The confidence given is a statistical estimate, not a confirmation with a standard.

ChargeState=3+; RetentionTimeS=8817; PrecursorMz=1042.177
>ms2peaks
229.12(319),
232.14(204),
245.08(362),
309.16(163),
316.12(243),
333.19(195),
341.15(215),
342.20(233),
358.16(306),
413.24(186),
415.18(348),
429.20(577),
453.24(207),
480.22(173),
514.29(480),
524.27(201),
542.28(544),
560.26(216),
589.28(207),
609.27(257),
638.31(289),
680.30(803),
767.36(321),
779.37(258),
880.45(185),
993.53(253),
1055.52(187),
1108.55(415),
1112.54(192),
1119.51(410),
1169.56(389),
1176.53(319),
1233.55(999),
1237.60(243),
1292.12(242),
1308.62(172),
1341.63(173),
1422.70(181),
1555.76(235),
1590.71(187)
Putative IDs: {"LAEDLPPNTLDELIDELGGPENVAEM(+15.99)TGR": 0.90}
Molecular formula: C132H214N34O51S
Bonds covered: 13 of 28
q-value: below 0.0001
Species: Mus musculus
Stretches of unproven order: L1-D4, P6-E12, D15-L17, P20-N22, G28-R29
What each peak is:
int(DL)	229.12
y2	232.14
int(ED)	245.08
int(PPN)	309.16
int(AED)	316.12
y3	333.19
int(PEN)	341.15
int(LID)	342.20
int(EDL)	358.16
int(DELG)	415.18
b4	429.20
y4	480.22
a5	514.29
b5-H2O	524.27
b5	542.28
y10++	560.26
y5	609.27
int(PPNTLD)	638.31
y6	680.30
y7	779.37
y10-CH4SO	1055.52
y11-CH4SO	1112.54
y10	1119.51
y12-CH4SO	1169.56
y11	1176.53
y12	1233.55
y24++	1292.12
b12	1308.62
y15	1590.71

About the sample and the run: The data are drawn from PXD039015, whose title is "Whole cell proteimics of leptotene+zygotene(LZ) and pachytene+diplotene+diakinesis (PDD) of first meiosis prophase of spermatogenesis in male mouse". The sample originates from Mus musculus. Protein digestion was performed with trypsin. The measurements used Q Exactive Plus as the mass spectrometer and HCD for fragmentation.